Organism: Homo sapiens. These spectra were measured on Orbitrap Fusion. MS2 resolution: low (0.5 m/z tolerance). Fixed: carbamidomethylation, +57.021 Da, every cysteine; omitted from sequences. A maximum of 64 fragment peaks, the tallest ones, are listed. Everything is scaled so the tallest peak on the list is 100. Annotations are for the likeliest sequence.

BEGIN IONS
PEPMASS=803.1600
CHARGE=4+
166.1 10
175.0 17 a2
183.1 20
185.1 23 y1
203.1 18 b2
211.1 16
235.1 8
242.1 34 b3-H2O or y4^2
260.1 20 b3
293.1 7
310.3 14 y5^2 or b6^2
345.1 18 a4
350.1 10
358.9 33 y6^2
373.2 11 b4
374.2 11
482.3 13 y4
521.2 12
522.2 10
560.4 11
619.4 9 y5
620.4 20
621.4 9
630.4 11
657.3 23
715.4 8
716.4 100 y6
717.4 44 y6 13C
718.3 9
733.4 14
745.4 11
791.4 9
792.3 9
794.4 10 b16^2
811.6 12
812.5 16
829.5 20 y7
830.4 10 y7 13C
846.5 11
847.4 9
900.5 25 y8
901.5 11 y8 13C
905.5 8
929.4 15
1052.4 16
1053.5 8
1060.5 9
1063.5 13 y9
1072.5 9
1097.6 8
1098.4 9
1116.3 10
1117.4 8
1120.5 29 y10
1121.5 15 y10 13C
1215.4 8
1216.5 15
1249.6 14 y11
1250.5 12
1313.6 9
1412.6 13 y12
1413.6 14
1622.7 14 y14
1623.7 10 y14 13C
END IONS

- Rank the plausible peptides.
  TTGIVM[Oxidation]DSGDGVTHTVPIYEGYALPHAILR[Label:13C(6)15N(4)], 98%

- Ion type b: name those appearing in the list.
  b2, b3, b4 and b16.